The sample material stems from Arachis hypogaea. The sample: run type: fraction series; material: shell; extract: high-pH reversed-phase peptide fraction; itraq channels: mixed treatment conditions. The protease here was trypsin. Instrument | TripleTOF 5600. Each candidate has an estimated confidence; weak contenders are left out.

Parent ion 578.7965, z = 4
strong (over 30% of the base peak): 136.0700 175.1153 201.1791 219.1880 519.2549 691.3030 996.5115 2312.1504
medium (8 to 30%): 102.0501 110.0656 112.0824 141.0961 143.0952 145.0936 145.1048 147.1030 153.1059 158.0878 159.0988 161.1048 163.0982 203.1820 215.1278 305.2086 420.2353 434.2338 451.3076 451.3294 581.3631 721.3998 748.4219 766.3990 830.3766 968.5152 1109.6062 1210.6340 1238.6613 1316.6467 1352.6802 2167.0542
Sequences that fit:
1) (+304.21)-YRNEELENLRGDGTGER (good)
Mods: an iTRAQ 8-plex tag on the N-terminus
Calculated mass: 2311.1460 Da
Precursor error: +4.7 ppm
Intensity explained: 37%
Bond coverage: 6 of 16
Residues the ladder does not order: Y1-E4, E7-N8, L9-R10, G11-D12, G13-R17
What each peak is:
519.2549: y5
691.3030: y7
1316.6467: y12
434.2338: b4 2+
996.5115: b5
1109.6062: b6
1352.6802: b8
830.3766: y8-NH3
721.3998: b3-NH3
968.5152: a5
2312.1504: precursor